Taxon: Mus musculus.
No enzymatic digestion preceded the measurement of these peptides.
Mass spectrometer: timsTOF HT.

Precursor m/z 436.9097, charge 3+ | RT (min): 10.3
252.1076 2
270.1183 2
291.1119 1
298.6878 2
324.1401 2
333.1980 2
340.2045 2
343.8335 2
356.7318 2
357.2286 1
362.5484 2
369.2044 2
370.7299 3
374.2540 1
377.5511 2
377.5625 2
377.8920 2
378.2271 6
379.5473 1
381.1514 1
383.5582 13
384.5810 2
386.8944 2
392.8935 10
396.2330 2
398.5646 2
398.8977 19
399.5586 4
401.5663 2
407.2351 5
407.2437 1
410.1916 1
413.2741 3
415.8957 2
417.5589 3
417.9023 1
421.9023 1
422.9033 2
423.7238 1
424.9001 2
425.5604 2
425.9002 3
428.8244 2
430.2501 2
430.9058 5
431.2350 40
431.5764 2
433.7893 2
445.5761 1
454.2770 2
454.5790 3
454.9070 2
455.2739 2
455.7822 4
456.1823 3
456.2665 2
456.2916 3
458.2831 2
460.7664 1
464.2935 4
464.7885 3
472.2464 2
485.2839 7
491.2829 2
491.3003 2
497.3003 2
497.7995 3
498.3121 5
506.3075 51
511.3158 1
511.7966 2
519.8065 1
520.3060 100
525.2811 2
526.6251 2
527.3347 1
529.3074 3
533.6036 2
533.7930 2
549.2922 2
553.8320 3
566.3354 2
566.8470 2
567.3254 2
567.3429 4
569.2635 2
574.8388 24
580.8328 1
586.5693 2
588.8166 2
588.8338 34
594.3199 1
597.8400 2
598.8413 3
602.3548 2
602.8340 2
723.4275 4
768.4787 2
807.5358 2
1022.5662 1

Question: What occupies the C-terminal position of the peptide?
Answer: N, asparagine.

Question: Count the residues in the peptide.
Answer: Peptide length = 11 residues.

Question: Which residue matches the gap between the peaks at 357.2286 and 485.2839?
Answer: A difference of 128.0553 is observed; it matches glutamine (Q), residue mass 128.0586.

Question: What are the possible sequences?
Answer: SRIQVRLGEHN [0.99]

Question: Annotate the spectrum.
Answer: 270.12: y2, 456.18: y4, 569.26: y5, 357.23: b3, 485.28: b4, 370.73: b6++, 455.78: b8++, 520.31: b9++, 588.83: b10++, 252.11: y2-H2O, 381.15: y3-H2O, 602.83: y10-NH3++, 340.20: b3-NH3, 566.34: b5-H2O, 567.33: b5-NH3, 723.43: b6-NH3, 1022.57: b9-NH3, 511.80: b9-NH3++, 430.91: parent-H2O+++, 431.24: parent-NH3+++

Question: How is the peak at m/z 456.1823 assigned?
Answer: What appears at m/z 456.1823 is y4, namely the last 4 residues (GEHN), charge 1+.

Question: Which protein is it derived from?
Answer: Trypsin-4 (Try4, Q9R0T7), residues 67 to 77 (shared; other genes: 4).